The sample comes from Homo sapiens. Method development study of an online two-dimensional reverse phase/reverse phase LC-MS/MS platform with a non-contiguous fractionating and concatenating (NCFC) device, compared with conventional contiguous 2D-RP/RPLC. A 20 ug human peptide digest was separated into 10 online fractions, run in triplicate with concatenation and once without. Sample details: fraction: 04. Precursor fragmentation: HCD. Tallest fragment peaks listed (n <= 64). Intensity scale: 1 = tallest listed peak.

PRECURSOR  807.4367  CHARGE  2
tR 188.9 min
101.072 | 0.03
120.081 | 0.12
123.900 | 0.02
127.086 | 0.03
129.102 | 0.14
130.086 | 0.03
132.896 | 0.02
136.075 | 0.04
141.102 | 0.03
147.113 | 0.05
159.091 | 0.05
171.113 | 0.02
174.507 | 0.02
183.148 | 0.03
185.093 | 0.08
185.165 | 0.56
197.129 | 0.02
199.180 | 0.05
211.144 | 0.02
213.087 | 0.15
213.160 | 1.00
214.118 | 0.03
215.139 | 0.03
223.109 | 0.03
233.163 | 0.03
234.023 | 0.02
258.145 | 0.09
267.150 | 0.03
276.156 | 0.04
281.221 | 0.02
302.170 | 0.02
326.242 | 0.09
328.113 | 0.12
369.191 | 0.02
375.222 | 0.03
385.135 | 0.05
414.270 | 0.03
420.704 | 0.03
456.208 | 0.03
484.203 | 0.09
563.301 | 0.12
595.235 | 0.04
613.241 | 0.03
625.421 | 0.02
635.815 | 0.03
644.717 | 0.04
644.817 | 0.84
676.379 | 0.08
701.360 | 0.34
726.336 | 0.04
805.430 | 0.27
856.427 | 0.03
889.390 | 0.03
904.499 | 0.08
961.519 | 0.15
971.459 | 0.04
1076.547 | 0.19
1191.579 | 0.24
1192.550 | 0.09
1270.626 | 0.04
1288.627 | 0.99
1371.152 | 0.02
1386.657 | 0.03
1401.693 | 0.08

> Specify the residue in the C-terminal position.
K (lysine).

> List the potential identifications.
- VLLPDDGVELSTVEK, probability 0.99

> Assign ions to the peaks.
129.102 [y1-H2O], 130.086 [y1-NH3], 147.113 [y1], 183.148 [internal LP-CO], 185.093 [internal PD-CO], 185.165 [a2], 211.144 [internal LP], 213.087 [internal PD], 213.160 [b2], 258.145 [y2-H2O], 276.156 [y2], 302.170 [internal LST], 326.242 [b3], 328.113 [internal PDD], 375.222 [y3], 385.135 [internal PDDG], 484.203 [internal PDDGV], 563.301 [y5], 635.815 [y12-H2O++], 644.817 [y12++], 701.360 [y13++], 805.430 [y7], 904.499 [y8], 961.519 [y9], 1076.547 [y10], 1191.579 [y11], 1270.626 [y12-H2O], 1288.627 [y12]

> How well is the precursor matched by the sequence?
The calculated value is m/z 807.4353, and the resulting error is +1.8 ppm.

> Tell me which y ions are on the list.
y1, y2, y3, y5, y7, y8, y9, y10, y11, y12 and y13.

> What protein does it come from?
Serpin B9 (SERPINB9, P50453), residues 230 to 244.